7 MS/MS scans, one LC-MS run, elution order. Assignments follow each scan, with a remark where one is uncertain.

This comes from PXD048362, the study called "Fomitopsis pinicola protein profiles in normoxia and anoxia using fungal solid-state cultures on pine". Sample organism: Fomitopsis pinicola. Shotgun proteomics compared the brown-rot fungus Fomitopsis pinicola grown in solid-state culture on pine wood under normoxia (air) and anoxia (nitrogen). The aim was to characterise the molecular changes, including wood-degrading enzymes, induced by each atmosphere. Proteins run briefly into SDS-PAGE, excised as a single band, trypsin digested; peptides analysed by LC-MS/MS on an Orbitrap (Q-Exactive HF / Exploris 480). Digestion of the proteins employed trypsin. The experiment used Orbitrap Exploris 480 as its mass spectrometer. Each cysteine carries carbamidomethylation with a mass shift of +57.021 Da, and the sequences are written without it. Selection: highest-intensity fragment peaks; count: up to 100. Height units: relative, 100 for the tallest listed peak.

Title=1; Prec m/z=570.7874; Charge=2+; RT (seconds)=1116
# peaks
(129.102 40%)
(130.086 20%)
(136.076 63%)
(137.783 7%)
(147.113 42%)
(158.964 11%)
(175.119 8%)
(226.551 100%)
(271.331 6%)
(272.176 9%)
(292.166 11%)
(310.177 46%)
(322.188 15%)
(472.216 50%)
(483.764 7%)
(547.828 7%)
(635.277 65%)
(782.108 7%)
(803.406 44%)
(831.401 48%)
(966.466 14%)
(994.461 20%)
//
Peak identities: 147.113 -> y(1) +K, 310.177 -> y(2) +Y, 472.216 -> b(4), 635.277 -> b(5) +Y, 831.401 -> b(7) +PV, 994.461 -> b(8) +Y, 129.102 -> y(1)-H2O, 130.086 -> y(1)-NH3, 292.166 -> y(2)-H2O, 966.466 -> y(8)-H2O, 803.406 -> a(7), 136.076 -> immonium Y
Leading candidate: RAEDYPVYK (confidence 0.85); or something unlisted (confidence 0.15)
Calculated mass: 1139.5611 Da; Observed mass: 1139.560 Da

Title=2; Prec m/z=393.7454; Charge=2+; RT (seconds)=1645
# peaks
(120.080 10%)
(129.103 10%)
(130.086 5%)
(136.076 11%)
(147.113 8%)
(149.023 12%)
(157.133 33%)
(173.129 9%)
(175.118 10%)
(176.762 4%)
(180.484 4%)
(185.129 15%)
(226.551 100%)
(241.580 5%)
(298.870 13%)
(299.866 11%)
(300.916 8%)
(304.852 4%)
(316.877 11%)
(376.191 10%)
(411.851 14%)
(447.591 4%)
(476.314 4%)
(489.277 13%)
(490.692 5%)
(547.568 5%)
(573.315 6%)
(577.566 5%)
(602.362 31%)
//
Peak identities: 175.118 -> y(1) +R, 376.191 -> y(3) +SN, 489.277 -> y(4) +L, 602.362 -> y(5) +L, 185.129 -> b(2) +AI, 157.133 -> a(2)
Leading candidate: AILLSNR (confidence 0.65); or something unlisted (confidence 0.35)
Observed mass: 785.476 Da

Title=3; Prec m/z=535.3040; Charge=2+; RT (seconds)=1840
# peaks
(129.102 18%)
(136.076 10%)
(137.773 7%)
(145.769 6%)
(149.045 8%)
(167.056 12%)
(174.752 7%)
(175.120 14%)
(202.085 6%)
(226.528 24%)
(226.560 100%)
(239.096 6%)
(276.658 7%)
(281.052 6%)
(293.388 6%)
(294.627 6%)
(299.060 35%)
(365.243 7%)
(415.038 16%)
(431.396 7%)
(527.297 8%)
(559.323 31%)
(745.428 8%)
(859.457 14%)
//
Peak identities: 175.120 -> y(1) +R, 559.323 -> y(5), 745.428 -> y(7) +SV, 859.457 -> y(8) +N
Leading candidate: IPNSVPISSR (confidence 0.90)
Calculated mass: 1068.5928 Da; Observed mass: 1068.593 Da

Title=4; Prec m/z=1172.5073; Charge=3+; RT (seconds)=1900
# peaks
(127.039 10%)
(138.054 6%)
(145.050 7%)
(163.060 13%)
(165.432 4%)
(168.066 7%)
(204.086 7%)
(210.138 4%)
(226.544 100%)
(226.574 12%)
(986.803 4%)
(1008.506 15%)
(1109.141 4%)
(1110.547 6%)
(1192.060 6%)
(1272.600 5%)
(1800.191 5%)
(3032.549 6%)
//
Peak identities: none
Leading candidate: unknown
Observed mass: 3514.500 Da

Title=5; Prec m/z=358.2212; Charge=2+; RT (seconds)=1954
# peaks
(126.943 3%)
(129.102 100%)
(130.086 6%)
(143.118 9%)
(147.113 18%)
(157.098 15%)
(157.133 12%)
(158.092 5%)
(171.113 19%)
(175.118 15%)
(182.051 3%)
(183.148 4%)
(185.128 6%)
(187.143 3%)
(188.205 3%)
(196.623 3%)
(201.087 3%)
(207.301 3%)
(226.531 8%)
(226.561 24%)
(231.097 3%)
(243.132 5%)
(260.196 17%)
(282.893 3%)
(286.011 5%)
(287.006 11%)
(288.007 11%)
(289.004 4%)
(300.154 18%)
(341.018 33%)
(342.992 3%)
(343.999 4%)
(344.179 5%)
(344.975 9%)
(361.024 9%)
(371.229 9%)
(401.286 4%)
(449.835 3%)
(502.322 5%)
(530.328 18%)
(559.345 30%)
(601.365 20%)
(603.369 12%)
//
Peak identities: 147.113 -> y(1) +K, 260.196 -> y(2) +L, 502.322 -> y(4) +IE, 559.345 -> y(5) +G, 157.098 -> b(2) +GV, 130.086 -> y(1)-NH3, 371.229 -> y(3)-H2O, 129.102 -> a(2), 300.154 -> int GIE
Leading candidate: GVGIELK (confidence 0.50); or something unlisted (confidence 0.50)
Observed mass: 714.428 Da

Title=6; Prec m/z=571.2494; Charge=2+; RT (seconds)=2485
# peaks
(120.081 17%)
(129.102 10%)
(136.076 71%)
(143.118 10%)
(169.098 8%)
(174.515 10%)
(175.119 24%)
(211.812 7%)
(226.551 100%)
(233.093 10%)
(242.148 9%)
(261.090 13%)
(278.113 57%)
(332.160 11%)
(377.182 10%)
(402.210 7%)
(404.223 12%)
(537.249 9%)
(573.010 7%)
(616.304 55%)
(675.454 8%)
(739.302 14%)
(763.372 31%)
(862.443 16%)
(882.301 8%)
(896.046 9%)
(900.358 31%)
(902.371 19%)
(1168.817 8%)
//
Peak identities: none
Leading candidate: no confident match
Observed mass: 1140.484 Da
Some peaks fit a peptide that may have been co-isolated: YNVFPDQTR (2+), giving 175.119 -> y(1), 278.113 -> b(2), 377.182 -> b(3), 404.223 -> y(3), 616.304 -> y(5), 763.372 -> y(6), 862.443 -> y(7)

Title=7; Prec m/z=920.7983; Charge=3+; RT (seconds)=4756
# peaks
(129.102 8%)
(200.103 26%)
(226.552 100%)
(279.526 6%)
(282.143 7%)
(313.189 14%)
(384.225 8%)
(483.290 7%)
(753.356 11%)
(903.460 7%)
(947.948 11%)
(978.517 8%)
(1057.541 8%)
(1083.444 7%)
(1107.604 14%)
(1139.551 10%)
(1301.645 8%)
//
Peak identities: none
Leading candidate: unassigned
Observed mass: 2759.373 Da